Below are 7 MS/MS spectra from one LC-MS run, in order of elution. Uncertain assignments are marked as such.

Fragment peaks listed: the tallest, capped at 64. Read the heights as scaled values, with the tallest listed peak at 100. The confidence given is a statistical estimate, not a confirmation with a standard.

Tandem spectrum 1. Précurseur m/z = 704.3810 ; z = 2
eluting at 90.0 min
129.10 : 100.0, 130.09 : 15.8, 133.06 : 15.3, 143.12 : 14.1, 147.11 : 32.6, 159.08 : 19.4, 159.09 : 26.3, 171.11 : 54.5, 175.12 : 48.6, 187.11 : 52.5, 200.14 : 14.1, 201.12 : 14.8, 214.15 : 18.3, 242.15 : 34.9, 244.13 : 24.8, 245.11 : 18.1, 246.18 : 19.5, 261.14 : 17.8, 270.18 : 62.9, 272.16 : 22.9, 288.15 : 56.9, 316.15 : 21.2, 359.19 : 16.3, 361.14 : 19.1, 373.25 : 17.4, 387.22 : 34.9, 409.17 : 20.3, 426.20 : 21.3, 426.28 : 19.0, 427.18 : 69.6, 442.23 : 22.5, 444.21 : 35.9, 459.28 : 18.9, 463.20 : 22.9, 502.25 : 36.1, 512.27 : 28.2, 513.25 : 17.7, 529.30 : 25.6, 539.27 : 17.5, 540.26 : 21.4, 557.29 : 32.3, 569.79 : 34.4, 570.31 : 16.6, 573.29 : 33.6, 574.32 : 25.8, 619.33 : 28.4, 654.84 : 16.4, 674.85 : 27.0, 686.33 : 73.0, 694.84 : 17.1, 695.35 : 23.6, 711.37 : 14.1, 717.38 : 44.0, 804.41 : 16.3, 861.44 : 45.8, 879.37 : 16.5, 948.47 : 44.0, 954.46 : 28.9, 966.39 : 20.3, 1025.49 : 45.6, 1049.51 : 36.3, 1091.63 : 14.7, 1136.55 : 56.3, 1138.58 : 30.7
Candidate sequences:
  VAVLADQHN(deam)NVVK - more likely than not, 65%
  VAVLADQHNN(deam)VVK - less likely, 30%
Localization is not certain.
Interpreted peaks under the best match:
y1: 147.11
y2: 246.18
y5: 574.32
y6: 711.37
y8: 954.46
y9: 1025.49
y9²⁺: 513.25
y10: 1138.58
y10²⁺: 569.79
y11²⁺: 619.33
y12²⁺: 654.84
b2: 171.11
b3: 270.18
y1-H2O: 129.10
y1-NH3: 130.09
y5-NH3: 557.29
a2: 143.12

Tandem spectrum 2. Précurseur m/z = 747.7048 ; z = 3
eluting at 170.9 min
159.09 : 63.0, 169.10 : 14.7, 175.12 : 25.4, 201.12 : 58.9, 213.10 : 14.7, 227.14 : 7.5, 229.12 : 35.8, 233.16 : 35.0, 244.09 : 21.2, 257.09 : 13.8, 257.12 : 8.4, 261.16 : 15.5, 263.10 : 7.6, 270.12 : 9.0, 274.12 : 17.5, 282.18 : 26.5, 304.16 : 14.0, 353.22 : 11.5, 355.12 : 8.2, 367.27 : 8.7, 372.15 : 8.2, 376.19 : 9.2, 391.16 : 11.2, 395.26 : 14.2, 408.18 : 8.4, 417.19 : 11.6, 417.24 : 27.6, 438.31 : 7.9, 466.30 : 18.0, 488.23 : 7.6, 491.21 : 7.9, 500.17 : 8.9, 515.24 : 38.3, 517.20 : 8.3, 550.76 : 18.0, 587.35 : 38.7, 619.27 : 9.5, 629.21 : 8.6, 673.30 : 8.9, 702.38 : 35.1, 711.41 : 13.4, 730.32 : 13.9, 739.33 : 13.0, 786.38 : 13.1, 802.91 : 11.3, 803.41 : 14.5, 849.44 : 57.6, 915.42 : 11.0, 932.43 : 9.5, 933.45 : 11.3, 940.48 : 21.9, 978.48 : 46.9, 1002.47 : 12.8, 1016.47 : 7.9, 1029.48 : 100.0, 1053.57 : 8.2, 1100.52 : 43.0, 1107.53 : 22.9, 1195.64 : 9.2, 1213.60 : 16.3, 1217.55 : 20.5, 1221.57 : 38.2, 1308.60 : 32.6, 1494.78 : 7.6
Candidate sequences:
  DLFDQQPALIAPGGNAYTH(cam)R - more likely than not, 65%
Interpreted peaks:
y1: 175.12
y8: 932.43
y9: 1029.48
y9²⁺: 515.24
y10: 1100.52
y10²⁺: 550.76
y11: 1213.60
y14: 1494.78
b2: 229.12
b3: 376.19
b4: 491.21
b5: 619.27
b8: 915.42
y15-H2O²⁺: 802.91
y15-NH3²⁺: 803.41
a2: 201.12
internal PAL: 282.18
internal DQQ: 372.15
internal FDQ: 391.16
internal PALI: 395.26
internal PALIA: 466.30

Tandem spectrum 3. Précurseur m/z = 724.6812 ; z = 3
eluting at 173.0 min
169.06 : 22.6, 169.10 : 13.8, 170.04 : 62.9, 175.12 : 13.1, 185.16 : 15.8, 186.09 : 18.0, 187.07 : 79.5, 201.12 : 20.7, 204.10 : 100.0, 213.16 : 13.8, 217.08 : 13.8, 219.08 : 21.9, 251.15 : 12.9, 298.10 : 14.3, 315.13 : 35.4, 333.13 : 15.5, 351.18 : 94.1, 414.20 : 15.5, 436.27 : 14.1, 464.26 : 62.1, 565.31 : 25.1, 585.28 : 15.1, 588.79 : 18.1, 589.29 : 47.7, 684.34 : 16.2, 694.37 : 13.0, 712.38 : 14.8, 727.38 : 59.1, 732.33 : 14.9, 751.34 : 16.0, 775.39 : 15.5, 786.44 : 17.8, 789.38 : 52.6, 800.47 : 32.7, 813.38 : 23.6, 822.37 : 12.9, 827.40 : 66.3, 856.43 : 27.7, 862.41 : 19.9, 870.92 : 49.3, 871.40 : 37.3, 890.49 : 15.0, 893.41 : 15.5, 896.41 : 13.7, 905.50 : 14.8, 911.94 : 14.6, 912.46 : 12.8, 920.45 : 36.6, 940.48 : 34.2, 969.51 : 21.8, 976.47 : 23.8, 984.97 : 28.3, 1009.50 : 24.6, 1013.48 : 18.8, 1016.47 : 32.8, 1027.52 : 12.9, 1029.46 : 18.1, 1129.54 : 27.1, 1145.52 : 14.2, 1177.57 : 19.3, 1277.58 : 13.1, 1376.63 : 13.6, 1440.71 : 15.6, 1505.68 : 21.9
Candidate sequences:
  VNHITFDLSEGNLHYVEGQ - almost certain, 99%
Chemical formula: C96H142N26O32; Precursor mass error: -3.0 ppm; Intensity explained: 57%; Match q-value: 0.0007
Interpreted peaks:
y2: 204.10
y6: 732.33
y9: 1016.47
y10: 1145.52
b3: 351.18
b4: 464.26
b5: 565.31
b6: 712.38
b7: 827.40
b7²⁺: 414.20
b8: 940.48
b9: 1027.52
b13: 1440.71
b14²⁺: 789.38
b15²⁺: 870.92
b16²⁺: 920.45
b17²⁺: 984.97
b18²⁺: 1013.48
y2-H2O: 186.09
y2-NH3: 187.07
y3-H2O: 315.13
b6-H2O: 694.37
b9-H2O: 1009.50
b15-NH3²⁺: 862.41
b16-NH3²⁺: 911.94
b17-NH3²⁺: 976.47
a4: 436.27
internal LS: 201.12
internal SE: 217.08
internal HI: 251.15

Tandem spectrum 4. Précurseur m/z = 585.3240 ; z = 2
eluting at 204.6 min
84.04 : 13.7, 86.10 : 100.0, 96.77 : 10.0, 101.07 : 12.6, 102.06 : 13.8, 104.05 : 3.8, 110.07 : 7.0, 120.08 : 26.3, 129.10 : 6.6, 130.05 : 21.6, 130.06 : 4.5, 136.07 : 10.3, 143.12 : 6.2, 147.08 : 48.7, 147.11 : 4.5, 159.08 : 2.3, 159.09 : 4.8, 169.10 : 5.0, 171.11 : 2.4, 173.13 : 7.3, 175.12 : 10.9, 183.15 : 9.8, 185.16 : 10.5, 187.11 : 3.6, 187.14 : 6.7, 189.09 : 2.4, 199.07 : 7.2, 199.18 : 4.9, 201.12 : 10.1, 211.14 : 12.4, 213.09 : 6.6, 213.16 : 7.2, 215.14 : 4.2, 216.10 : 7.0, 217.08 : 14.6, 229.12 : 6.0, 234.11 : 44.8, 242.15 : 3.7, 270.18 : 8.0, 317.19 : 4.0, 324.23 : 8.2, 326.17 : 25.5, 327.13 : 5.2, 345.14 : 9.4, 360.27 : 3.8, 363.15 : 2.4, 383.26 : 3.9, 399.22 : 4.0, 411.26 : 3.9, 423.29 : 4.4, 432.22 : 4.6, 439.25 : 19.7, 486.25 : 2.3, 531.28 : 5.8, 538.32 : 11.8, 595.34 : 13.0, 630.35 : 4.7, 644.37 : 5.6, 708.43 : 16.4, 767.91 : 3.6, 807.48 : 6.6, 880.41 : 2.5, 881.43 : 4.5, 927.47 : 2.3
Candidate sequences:
  DPILVGIVESQ - almost certain, 99%
Chemical formula: C52H88N12O18; Precursor mass error: -0.4 ppm; Intensity explained: 71%; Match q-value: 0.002
Interpreted peaks:
y1: 147.08
y2: 234.11
y3: 363.15
b2: 213.09
b3: 326.17
b4: 439.25
b5: 538.32
b6: 595.34
b7: 708.43
y1-NH3: 130.05
y2-H2O: 216.10
y2-NH3: 217.08
y3-H2O: 345.14
a4: 411.26
internal GI-CO: 143.12
internal GI: 171.11
internal PI-CO: 183.15
internal LV-CO: 185.16
internal VE-CO: 201.12
internal PI: 211.14
internal LV: 213.16
internal VE: 229.12
internal LVG: 270.18
internal PIL: 324.23
internal ILVG: 383.26
internal GIVE: 399.22
internal PILV: 423.29
imm. E-H2O: 84.04
imm. L/I: 86.10
imm. Q: 101.07
imm. E: 102.06

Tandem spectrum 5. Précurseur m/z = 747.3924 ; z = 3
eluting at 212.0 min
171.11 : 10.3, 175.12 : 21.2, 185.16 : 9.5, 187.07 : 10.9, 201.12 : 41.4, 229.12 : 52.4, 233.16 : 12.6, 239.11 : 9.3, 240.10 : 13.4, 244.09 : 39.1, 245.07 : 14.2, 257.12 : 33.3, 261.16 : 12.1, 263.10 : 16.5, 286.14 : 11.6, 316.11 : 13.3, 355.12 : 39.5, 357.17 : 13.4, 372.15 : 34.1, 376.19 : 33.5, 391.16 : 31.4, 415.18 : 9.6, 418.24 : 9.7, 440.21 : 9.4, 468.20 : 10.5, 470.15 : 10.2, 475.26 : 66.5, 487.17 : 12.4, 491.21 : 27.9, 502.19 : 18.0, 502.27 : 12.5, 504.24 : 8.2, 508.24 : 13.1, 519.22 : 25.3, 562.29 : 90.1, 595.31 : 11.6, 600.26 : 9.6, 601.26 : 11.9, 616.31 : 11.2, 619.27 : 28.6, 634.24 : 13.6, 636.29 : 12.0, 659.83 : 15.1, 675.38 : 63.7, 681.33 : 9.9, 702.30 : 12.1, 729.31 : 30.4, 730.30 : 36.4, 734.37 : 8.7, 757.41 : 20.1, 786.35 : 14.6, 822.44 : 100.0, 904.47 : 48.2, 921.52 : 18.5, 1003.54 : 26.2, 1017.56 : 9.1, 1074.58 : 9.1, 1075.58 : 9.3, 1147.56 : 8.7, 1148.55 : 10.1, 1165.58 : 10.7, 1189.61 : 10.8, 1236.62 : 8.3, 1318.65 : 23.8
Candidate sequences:
  AVDKTELMIADEVFLSGTAAR isolated at M+3 - almost certain, 99%
Chemical formula: C97H161N25O33S; Intensity explained: 38%
Interpreted peaks:
y1: 175.12
y4: 418.24
y5: 475.26
y6: 562.29
y7: 675.38
y8: 822.44
y9: 921.52
y11: 1165.58
y12: 1236.62
b2: 171.11
b3: 286.14
b7: 757.41
y11-H2O: 1147.56
y11-NH3: 1148.55
internal ADE: 316.11
internal EVF: 376.19
internal ADEV: 415.18
internal DEVF: 491.21

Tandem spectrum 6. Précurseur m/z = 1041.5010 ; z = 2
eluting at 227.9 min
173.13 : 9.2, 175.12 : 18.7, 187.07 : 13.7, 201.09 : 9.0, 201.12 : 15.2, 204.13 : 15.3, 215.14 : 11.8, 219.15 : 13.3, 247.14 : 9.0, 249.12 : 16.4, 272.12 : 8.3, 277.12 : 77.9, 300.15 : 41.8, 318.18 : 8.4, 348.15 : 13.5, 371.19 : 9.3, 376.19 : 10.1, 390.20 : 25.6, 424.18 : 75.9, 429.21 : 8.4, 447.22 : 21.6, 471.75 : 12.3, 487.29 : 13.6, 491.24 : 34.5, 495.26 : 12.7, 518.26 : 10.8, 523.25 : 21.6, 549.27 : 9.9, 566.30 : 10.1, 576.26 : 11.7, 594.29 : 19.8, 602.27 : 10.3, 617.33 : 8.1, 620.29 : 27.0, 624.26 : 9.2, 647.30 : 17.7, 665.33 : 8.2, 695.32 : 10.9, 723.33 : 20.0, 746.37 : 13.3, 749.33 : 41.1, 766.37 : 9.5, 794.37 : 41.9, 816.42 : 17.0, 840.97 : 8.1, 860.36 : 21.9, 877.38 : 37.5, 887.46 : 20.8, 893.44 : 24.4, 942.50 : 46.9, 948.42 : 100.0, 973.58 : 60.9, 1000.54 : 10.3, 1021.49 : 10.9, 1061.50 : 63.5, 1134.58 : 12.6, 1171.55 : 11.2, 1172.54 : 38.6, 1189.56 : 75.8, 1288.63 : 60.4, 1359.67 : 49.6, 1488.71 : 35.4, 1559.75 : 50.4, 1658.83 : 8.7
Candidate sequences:
  FEFVAEAVQLAQEETGEK(cam) - more likely than not, 70%
  FEFVAEAVQLAQEETGE(cam)K - less likely, 5%
Localization is not certain.
Interpreted peaks under the best match:
y1: 204.13
y3: 390.20
y4: 491.24
y5: 620.29
y6: 749.33
y7: 877.38
y8: 948.42
y9: 1061.50
y10: 1189.56
y11: 1288.63
y12: 1359.67
y13: 1488.71
y14: 1559.75
b2: 277.12
b3: 424.18
b4: 523.25
b5: 594.29
b6: 723.33
b7: 794.37
b8: 893.44
b9: 1021.49
b10: 1134.58
y5-H2O: 602.27
y7-NH3: 860.36
y10-H2O: 1171.55
y10-NH3: 1172.54
a2: 249.12
a4: 495.26
a5: 566.30
a7: 766.37
internal GE: 187.07
internal AE: 201.09
internal FV-CO: 219.15
internal FV: 247.14
internal AEA: 272.12
internal VAE: 300.15
internal FVA: 318.18
internal VAEA: 371.19
internal EFV: 376.19
internal EFVA: 447.22

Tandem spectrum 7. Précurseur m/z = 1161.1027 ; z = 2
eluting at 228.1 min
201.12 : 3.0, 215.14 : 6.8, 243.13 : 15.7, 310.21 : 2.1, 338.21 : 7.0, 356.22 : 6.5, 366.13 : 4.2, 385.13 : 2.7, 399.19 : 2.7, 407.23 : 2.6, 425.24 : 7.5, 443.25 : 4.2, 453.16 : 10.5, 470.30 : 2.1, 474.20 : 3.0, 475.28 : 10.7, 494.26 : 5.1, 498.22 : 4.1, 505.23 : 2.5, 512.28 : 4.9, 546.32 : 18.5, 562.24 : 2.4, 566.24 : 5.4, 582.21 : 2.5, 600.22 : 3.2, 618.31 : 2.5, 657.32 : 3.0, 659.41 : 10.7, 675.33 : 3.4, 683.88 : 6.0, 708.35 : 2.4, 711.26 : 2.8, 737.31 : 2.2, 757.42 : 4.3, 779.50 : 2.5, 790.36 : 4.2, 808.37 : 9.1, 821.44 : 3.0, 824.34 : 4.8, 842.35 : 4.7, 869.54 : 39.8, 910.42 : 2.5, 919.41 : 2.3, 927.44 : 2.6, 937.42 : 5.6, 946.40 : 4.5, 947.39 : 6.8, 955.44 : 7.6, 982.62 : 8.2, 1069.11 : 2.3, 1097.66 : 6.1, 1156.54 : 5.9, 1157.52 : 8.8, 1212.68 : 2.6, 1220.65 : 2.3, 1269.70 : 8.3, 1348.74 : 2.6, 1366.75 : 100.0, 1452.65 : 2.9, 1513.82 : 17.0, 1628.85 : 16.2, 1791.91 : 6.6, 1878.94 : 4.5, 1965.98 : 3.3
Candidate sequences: unknown

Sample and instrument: Protease: trypsin. How were the spectra acquired? On Q Exactive, using HCD.